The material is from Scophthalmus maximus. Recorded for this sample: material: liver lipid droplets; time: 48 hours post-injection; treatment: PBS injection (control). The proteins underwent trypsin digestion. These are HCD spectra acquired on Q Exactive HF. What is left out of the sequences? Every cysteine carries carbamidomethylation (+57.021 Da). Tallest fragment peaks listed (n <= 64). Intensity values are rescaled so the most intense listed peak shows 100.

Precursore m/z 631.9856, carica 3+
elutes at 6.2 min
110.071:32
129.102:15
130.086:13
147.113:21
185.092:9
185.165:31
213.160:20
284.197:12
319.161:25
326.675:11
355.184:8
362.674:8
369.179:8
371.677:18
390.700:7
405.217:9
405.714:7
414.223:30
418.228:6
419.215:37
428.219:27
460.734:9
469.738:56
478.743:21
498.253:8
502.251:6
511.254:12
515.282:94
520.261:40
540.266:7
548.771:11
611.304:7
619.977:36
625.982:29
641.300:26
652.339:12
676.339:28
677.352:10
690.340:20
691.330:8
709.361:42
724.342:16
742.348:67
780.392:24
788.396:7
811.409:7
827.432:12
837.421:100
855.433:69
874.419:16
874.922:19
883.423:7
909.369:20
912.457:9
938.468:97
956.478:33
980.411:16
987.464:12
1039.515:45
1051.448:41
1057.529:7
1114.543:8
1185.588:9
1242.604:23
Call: GSQRPDTLTTGAGHPVGDK
P(correct): 99%
Share of listed intensity explained: 78%; Backbone bonds with an ion: 13 of 18; Neutral mass: 1892.935 Da
Assignments: 147.113: y1 | 319.161: y3 | 418.228: y4 | 515.282: y5 | 652.339: y6 | 326.675: y6^2 | 709.361: y7 | 355.184: y7^2 | 780.392: y8 | 390.700: y8^2 | 837.421: y9 | 419.215: y9^2 | 938.468: y10 | 469.738: y10^2 | 1039.515: y11 | 520.261: y11^2 | 811.409: y16^2 | 641.300: b6 | 742.348: b7 | 371.677: b7^2 | 855.433: b8 | 428.219: b8^2 | 956.478: b9 | 478.743: b9^2 | 1057.529: b10 | 1114.543: b11 | 1185.588: b12 | 1242.604: b13 | 690.340: b14^2 | 788.396: b16^2 | 874.419: b18^2 | 129.102: y1-18 | 130.086: y1-17 | 498.253: y5-17 | 460.734: y10-18^2 | 511.254: y11-18^2 | 724.342: b7-18 | 362.674: b7-18^2 | 548.771: b11-18^2 | 827.432: a8 | 625.982: precursor-18^3 | 369.179: int(PVGD) | 110.071: Imm-H | 874.922: b18^2 13C